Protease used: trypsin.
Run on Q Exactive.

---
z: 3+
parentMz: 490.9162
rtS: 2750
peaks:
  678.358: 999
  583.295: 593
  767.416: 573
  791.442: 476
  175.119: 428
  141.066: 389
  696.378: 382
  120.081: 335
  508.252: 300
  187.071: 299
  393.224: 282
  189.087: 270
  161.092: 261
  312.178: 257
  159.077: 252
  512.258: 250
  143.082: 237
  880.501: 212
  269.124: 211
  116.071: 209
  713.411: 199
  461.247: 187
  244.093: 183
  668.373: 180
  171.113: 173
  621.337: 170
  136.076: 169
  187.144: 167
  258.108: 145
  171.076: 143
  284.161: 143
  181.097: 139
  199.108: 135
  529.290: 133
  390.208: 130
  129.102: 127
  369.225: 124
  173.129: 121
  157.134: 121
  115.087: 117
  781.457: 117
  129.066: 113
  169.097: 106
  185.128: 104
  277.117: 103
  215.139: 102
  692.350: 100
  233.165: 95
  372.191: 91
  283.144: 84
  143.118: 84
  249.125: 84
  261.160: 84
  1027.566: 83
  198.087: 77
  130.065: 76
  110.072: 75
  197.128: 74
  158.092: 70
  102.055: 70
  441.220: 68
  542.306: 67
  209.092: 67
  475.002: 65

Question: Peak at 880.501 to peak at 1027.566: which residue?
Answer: gap=147.065; residue=phenylalanine (F); residue mass=147.068

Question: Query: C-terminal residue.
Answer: R = arginine.

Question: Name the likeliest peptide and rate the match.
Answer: ADGAEFLAIAAEHR - 99%

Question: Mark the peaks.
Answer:
102.055: E immonium
110.072: H immonium
115.087: internal AA-CO
120.081: F immonium
129.066: internal GA
143.082: internal AA
157.134: internal LA-CO
158.092: y1-NH3
159.077: a2
175.119: y1
185.128: internal LA
187.071: b2
233.165: internal FL-CO
244.093: b3
249.125: internal EF-CO
258.108: internal GAE
261.160: internal FL
277.117: internal EF
283.144: y5-H2O++
312.178: y2
441.220: y3
512.258: y4
583.295: y5
696.378: y6
767.416: y7
880.501: y8
1027.566: y9

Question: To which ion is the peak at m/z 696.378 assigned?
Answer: The ion observed at m/z 696.378 is y6. It represents the last 6 residues (IAAEHR), charge 1+.

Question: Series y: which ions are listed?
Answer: y1, y2, y3, y4, y5, y6, y7, y8 and y9.

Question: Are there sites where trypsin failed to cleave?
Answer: No site was missed.

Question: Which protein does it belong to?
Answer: Probable alcohol dehydrogenase AdhA (FRAAL0607, Q0RT22), residues 294 to 307.